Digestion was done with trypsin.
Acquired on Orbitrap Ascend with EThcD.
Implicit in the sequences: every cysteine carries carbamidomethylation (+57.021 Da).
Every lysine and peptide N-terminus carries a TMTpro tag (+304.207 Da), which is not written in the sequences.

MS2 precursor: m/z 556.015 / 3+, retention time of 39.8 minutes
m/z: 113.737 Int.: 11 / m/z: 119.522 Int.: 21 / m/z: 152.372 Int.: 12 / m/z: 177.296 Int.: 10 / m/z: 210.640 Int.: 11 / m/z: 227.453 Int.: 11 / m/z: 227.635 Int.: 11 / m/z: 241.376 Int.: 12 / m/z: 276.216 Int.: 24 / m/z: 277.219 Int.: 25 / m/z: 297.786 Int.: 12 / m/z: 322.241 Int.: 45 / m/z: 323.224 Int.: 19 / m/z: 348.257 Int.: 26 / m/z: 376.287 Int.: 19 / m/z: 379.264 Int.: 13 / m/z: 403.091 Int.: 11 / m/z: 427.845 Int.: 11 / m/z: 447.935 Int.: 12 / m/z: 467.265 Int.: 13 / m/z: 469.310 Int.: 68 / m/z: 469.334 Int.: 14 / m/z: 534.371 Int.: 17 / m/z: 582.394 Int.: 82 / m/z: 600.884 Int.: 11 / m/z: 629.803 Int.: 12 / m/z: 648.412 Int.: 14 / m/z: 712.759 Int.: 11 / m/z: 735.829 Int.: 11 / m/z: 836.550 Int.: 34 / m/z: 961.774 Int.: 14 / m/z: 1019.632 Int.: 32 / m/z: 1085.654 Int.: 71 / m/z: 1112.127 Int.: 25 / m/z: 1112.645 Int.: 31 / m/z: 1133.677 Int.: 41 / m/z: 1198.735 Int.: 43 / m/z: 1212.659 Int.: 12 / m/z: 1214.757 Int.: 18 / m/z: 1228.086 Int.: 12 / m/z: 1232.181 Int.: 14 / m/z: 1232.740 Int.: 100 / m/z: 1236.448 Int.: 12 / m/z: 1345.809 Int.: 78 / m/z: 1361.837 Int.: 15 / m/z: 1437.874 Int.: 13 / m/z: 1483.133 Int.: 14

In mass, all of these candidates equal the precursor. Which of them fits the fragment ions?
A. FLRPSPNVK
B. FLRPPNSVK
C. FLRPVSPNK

Choose A, FLRPSPNVK. Matched b, y, c and z ions by option: 10 for A, 8 for B and 6 for C.

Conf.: fairly high, 85%
Matched peaks: 469.310: c1, 534.371: z2, 582.394: c2, 648.412: z3, 1019.632: c6, 1085.654: z7, 1133.677: c7, 1198.735: z8, 1214.757: y8, 1232.740: c8